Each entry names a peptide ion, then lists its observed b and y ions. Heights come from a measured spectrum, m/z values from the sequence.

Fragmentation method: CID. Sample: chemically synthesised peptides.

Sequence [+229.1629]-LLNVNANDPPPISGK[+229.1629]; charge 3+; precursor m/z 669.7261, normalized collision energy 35
(343.254,4.0)[b1] (365.737,3.0)[y5(2+)] (376.276,24.0)[y1] (414.263,20.0)[y6(2+)]
(433.297,18.0)[y2] (456.338,4.0)[b2] (462.789,100.0)[y7(2+)] (520.329,23.0)[y3]
(570.381,32.0)[b3] (577.324,7.0)[y9(2+)] (612.843,6.0)[y10(2+)] (633.413,6.0)[y4]
(719.399,1.0)[y12(2+)] (730.466,9.0)[y5] (776.420,7.0)[y13(2+)] (783.493,3.0)[b5]
(827.519,10.0)[y6] (832.962,7.0)[y14(2+)] (854.530,4.0)[b6] (924.572,17.0)[y7]
(968.573,4.0)[b7] (1039.599,3.0)[y8] (1083.600,44.0)[b8] (1180.652,17.0)[b9]

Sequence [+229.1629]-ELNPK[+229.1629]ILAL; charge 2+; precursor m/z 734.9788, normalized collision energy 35
(359.213,13.0)[b1] (472.297,10.0)[b2] (520.829,37.0)[b5(2+)] (555.876,1.0)[y8(2+)]
(577.371,47.0)[b6(2+)] (586.340,24.0)[b3] (633.913,100.0)[b7(2+)] (669.431,51.0)[b8(2+)]
(683.393,2.0)[b4] (786.565,1.0)[y5] (883.618,26.0)[y6] (997.661,11.0)[y7]
(1040.651,1.0)[b5] (1110.745,11.0)[y8] (1153.734,1.0)[b6]

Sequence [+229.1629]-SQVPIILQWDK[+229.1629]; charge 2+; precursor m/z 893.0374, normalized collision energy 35
(317.202,9.0)[b1] (376.276,9.0)[y1] (445.261,40.0)[b2] (491.303,1.0)[y2]
(516.308,24.0)[y6(2+)] (544.329,45.0)[b3] (641.382,3.0)[b4] (677.382,6.0)[y3]
(754.466,14.0)[b5] (805.441,16.0)[y4] (867.550,16.0)[b6] (918.525,18.0)[y5]
(980.634,10.0)[b7] (1031.609,13.0)[y6] (1144.693,3.0)[y7] (1241.745,100.0)[y8]
(1340.814,8.0)[y9] (1409.799,4.0)[b10] (1468.873,3.0)[y10]

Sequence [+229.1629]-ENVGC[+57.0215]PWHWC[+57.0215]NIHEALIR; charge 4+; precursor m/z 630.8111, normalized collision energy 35
(284.508,5.0)[y7(3+)] (288.203,5.0)[y2] (301.187,2.0)[y5(2+)] (359.213,6.0)[b1]
(369.716,26.0)[y6(2+)] (401.287,9.0)[y3] (426.259,3.0)[y7(2+)] (437.892,4.0)[y10(3+)]
(472.324,41.0)[y4] (473.256,47.0)[b2] (483.280,22.0)[y8(2+)] (545.605,11.0)[y12(3+)]
(563.295,9.0)[y9(2+)] (572.324,41.0)[b3] (577.956,75.0)[y13(3+)] (601.367,83.0)[y5]
(605.287,22.0)[b8(2+)] (631.300,3.0)[y14(3+)] (640.626,21.0)[b13(3+)] (650.307,8.0)[y15(3+)]
(656.335,58.0)[y10(2+)] (683.640,67.0)[b14(3+)] (698.327,26.0)[b9(2+)] (707.319,15.0)[b15(3+)]
(721.344,8.0)[y17(3+)] (724.864,56.0)[y11(2+)] (738.426,56.0)[y6] (745.014,15.0)[b16(3+)]
(778.342,17.0)[b10(2+)] (782.708,7.0)[b17(3+)] (789.376,78.0)[b5] (817.904,16.0)[y12(2+)]
(835.364,96.0)[b11(2+)] (851.510,6.0)[y7] (866.430,100.0)[y13(2+)] (886.429,4.0)[b6]
(891.906,88.0)[b12(2+)] (946.446,7.0)[y14(2+)] (960.435,3.0)[b13(2+)] (965.553,8.0)[y8]
(974.957,9.0)[y15(2+)] (1024.957,2.0)[b14(2+)] (1060.475,1.0)[b15(2+)] (1072.508,16.0)[b7]
(1081.512,1.0)[y17(2+)] (1125.583,10.0)[y9] (1209.567,3.0)[b8] (1311.663,6.0)[y10]

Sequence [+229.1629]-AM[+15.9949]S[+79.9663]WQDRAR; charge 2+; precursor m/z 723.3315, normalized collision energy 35
(246.156,17.0)[y2] (301.207,8.0)[b1] (402.257,100.0)[y3] (416.215,1.0)[y6(2+)]
(448.243,12.0)[b2] (499.714,8.0)[y7(2+)] (517.284,31.0)[y4] (573.232,3.0)[y8(2+)]
(600.757,3.0)[b7(2+)] (615.241,5.0)[b3] (636.276,9.0)[b8(2+)] (645.343,54.0)[y5]
(801.320,1.0)[b4] (831.422,21.0)[y6] (929.379,5.0)[b5] (998.420,5.0)[y7]
(1044.406,88.0)[b6] (1145.456,4.0)[y8] (1200.507,4.0)[b7] (1271.544,8.0)[b8]

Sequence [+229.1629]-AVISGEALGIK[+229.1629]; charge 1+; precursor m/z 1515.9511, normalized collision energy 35
(489.360,5.0)[y2] (513.360,12.0)[b3] (546.381,27.0)[y3] (600.392,11.0)[b4]
(657.413,7.0)[b5] (659.465,17.0)[y4] (730.502,27.0)[y5] (786.456,53.0)[b6]
(857.493,70.0)[b7] (859.545,4.0)[y6] (916.567,18.0)[y7] (970.577,67.0)[b8]
(1003.599,35.0)[y8] (1027.599,100.0)[b9] (1116.683,24.0)[y9] (1140.683,82.0)[b10]
(1215.751,24.0)[y10]